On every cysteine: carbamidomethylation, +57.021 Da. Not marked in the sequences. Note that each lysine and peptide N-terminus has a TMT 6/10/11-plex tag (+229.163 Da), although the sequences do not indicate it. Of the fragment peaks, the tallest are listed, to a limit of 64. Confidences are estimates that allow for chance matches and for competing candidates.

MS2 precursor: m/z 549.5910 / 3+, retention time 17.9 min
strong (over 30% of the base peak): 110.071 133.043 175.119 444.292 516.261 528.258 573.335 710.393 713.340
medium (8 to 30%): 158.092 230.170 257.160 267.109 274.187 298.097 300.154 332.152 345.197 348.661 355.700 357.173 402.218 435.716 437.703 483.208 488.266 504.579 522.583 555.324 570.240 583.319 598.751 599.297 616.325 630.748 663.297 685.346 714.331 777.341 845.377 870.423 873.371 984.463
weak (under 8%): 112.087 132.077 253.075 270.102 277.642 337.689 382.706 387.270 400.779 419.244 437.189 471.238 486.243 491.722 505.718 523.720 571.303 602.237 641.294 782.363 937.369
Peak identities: Imm-H = 110.071 | Imm-R-NH3 = 112.087 | Imm-C(cam) = 133.043 | y1-NH3 = 158.092 | y1 = 175.119 | whole tag = 230.170 | y2-NH3 = 257.160 | HE internal = 267.109 | CH-CO internal = 270.102 | y2 = 274.187 | CH internal = 298.097 | EGI internal = 300.154 | b1 = 345.197 | y6++ = 355.700 | y3 = 387.270 | b2 = 402.218 | y7++ = 435.716 | y4 = 444.292 | a3 = 488.266 | b3 = 516.261 | p-CH4SO+++ = 528.258 | y5-H2O = 555.324 | y5 = 573.335 | b4-CH4SO = 599.297 | b8++ = 602.237 | b9++ = 630.748 | b4 = 663.297 | y6 = 710.393 | b5-CH4SO = 713.340 | b5 = 777.341 | y7 = 870.423 | b6-CH4SO = 873.371 | b6 = 937.369 | y8 = 984.463
First choice: N(deam)GNM(ox)NCHEGIVR
Match probability: 99%
Modifications: deamidation on N1 and oxidation on M4; Error: +0.5 ppm; Share of listed intensity explained: 76%; Cleavages seen: 11 of 11; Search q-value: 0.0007; Taxon: Rattus norvegicus; Observed mass: 1645.751 Da; Order taken from the database: none

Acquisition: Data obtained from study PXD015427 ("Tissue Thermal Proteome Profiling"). Sample organism: Rattus norvegicus. Digestion was done with trypsin. Note that the data were acquired on Q Exactive with HCD fragmentation.